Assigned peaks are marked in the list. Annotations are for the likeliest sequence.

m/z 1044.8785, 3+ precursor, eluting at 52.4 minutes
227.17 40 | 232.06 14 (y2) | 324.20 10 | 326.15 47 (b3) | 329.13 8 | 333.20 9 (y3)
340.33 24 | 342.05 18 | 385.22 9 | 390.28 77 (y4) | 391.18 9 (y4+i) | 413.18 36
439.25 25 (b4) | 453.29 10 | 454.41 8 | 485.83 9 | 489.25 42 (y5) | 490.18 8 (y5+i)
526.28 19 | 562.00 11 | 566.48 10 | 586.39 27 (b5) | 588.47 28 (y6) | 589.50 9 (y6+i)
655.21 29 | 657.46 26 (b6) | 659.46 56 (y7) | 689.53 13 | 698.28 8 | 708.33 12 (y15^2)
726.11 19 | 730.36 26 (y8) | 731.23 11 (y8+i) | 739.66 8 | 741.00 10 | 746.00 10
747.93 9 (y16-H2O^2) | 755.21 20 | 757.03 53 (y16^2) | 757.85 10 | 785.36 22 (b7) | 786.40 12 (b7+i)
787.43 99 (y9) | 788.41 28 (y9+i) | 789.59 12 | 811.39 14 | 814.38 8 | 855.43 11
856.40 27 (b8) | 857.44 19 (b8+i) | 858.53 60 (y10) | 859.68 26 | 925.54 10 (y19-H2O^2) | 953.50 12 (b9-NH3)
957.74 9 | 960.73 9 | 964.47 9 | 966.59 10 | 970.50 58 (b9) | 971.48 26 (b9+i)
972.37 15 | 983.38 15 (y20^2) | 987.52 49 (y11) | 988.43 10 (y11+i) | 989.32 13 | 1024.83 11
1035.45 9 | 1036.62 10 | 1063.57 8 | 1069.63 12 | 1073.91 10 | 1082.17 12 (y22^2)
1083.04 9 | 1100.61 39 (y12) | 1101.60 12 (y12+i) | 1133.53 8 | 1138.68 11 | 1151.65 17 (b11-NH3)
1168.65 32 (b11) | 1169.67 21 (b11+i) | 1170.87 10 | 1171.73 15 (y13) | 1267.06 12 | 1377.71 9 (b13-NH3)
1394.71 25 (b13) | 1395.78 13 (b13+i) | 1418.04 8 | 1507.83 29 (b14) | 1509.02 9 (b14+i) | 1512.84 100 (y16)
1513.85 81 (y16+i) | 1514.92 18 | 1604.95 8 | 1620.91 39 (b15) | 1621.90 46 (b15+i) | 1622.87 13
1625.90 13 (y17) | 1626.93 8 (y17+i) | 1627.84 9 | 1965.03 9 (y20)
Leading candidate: DPIIFAQANPTPEILPEDALEAGAAVVGTGR 99%
Mods: none; Elemental formula: C139H222N36O46; Monoisotopic mass: 3131.6139 Da; Precursor error: -0.1 ppm; Share of listed intensity explained: 70%; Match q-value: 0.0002; Organism: Ruminiclostridium cellulolyticum; Precursor neutral mass: 3131.614 Da; Residues the ladder does not order: D1-I3, P10-T11, P12-E13, E17-D18, G30-R31

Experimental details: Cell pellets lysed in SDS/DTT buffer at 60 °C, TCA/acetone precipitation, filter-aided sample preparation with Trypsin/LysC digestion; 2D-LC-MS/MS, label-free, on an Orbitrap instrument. Sample details: organism: Ruminiclostridium cellulolyticum + Desulfovibrio vulgaris + Methanospirillum hungatei + Methanosaeta concilii; strain: H10 + Hildenborough + JF-1 + GP6; material: cells (quad-culture cell pellet); medium: modified VM medium with 10 g/L cellulose. Peptides were produced with trypsin as the protease. Fragmentation by HCD; spectra measured on LTQ Orbitrap Elite. Fragment tolerance: 0.5 m/z.